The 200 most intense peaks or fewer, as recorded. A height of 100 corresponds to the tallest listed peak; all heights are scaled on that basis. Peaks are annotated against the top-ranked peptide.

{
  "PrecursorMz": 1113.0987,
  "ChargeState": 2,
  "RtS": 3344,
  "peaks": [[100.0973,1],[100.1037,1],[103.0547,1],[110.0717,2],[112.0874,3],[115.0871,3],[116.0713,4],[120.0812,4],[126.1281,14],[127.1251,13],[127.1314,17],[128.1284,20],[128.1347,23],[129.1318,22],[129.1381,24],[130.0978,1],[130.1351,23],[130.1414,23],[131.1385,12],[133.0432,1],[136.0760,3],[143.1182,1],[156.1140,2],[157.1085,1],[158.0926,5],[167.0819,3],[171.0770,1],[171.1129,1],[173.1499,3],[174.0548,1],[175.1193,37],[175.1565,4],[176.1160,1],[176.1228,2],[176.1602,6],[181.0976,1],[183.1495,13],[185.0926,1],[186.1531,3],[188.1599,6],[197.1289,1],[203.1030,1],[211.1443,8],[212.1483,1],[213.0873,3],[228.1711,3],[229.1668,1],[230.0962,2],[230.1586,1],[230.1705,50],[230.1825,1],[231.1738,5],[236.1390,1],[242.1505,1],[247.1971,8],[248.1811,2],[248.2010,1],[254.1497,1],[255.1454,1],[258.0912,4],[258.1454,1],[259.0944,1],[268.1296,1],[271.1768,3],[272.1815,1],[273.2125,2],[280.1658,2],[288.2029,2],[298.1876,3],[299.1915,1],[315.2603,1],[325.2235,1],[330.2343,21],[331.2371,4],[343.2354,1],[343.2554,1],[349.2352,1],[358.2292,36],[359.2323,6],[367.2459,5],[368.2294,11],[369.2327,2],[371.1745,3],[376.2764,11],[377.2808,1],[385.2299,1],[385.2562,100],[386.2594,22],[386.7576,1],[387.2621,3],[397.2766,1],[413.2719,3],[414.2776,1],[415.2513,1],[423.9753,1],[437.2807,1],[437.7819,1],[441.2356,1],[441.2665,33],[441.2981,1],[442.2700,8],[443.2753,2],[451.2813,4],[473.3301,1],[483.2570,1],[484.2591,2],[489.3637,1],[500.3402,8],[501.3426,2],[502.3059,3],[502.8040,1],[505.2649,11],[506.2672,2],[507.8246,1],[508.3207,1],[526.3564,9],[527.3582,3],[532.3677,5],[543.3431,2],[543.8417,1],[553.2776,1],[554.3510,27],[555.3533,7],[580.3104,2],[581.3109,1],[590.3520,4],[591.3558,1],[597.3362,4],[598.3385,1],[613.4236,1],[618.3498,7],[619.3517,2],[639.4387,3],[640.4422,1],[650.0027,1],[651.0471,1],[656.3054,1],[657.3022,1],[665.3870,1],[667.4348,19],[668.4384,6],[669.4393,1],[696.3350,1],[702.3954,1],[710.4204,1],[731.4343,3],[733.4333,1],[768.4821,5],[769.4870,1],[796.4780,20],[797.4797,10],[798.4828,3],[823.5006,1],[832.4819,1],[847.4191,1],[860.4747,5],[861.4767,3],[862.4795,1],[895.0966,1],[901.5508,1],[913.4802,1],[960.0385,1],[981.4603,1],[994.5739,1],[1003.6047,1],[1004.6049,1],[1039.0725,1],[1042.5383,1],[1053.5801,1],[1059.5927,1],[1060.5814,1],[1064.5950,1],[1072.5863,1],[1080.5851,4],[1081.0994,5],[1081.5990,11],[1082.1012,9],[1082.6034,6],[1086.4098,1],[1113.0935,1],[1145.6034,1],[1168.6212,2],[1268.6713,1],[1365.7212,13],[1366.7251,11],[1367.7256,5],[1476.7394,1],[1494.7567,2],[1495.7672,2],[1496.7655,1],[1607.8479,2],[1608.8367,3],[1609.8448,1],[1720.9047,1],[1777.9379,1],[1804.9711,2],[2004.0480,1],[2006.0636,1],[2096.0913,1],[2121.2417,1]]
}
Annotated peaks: 175.1193 y1 +R | 288.2029 y2 +L | 385.2562 y3 +P | 597.3362 y5 +PD | 710.4204 y6 +L | 823.5006 y7 +L | 1080.5851 y9 +PC[+57.0215] | 1268.6713 y11 +TS | 1365.7212 y12 +P | 1494.7567 y13 +E | 1607.8479 y14 +I | 358.2292 b1 +[+229.1629]-Q | 505.2649 b2 +M[+15.9949] | 618.3498 b3 +I | 731.4343 b4 +I | 860.4747 b5 +E | 1145.6034 b8 +PTS | 157.1085 y1-H2O | 158.0926 y1-NH3 | 271.1768 y2-NH3 | 367.2459 y3-H2O | 368.2294 y3-NH3 | 483.2570 y4-NH3 | 580.3104 y5-NH3 | 441.2665 b2-CH4SO | 554.3510 b3-CH4SO | 667.4348 b4-CH4SO | 796.4780 b5-CH4SO | 994.5739 b7-CH4SO | 330.2343 a1 | 590.3520 a3 | 832.4819 a5 | 1081.0994 precursor-CH4SO²⁺ | 1113.0935 precursor²⁺ | 167.0819 int. SP-H2O | 183.1495 int. LP-CO | 185.0926 int. SP | 211.1443 int. LP | 213.0873 int. PD | 230.0962 int. PC[+57.0215]-CO | 258.0912 int. PC[+57.0215] | 371.1745 int. PC[+57.0215]L | 441.2356 int. IEPT | 484.2591 int. PC[+57.0215]LL | 581.3109 int. PC[+57.0215]LLP | 656.3054 int. PTSPC[+57.0215]L | 696.3350 int. PC[+57.0215]LLPD | 112.0874 immonium R-NH3 | 133.0432 immonium C(cam) | 230.1705 tag ion | 126.1281 reporter | 127.1251 reporter | 127.1314 reporter | 128.1284 reporter | 128.1347 reporter | 129.1318 reporter | 129.1381 reporter | 130.1351 reporter | 130.1414 reporter | 131.1385 reporter | 176.1228 y1 iso1 | 212.1483 int. LP iso1 | 231.1738 tag ion iso1 | 259.0944 int. PC[+57.0215] iso1 | 272.1815 y2-NH3 iso1 | 331.2371 a1 iso1 | 359.2323 b1 iso1 | 369.2327 y3-NH3 iso1 | 386.2594 y3 iso1 | 387.2621 y3 iso2 | 442.2700 b2-CH4SO iso1 | 443.2753 b2-CH4SO iso2 | 506.2672 b2 iso1 | 555.3533 b3-CH4SO iso1 | 591.3558 a3 iso1 | 598.3385 y5 iso1 | 619.3517 b3 iso1 | 668.4384 b4-CH4SO iso1 | 669.4393 b4-CH4SO iso2 | 797.4797 b5-CH4SO iso1 | 798.4828 b5-CH4SO iso2 | 861.4767 b5 iso1 | 862.4795 b5 iso2 | 1081.5990 precursor-CH4SO²⁺ iso1 | 1082.1012 precursor-CH4SO²⁺ iso2 | 1082.6034 precursor-CH4SO²⁺ iso3 | 1366.7251 y12 iso1 | 1367.7256 y12 iso2 | 1495.7672 y13 iso1 | 1496.7655 y13 iso2
Proposed peptides:
* [+229.1629]-QM[+15.9949]IIEPTSPC[+57.0215]LLPDPLR (confidence 99%)
Modifications: a TMT 6/10/11-plex tag on the N-terminus, oxidation on M2 and carbamidomethylation on C10 | Error: +1.3 ppm | Cleavages seen: 13 of 16 | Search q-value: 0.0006 | Protein: Mitochondrial import inner membrane translocase subunit TIM50 (Timm50, Q9D880) | Protein's organism: Mus musculus | Precursor neutral mass: 2224.183 Da | Order taken from the database: T7-S8, P9-C10, P13-D14

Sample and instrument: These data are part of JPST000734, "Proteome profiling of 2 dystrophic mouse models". The sample analysed here came from Mus musculus. Sample conditions: strain: C57BL/6 background; material: tibialis anterior muscle; health: mixed: healthy and Duchenne muscular dystrophy models; multiplexed genotypes: wild type, mdx, mdx52 (3 mice each); fraction: IEF fraction 37. The proteins were cleaved with trypsin. Measured on Q Exactive (HCD).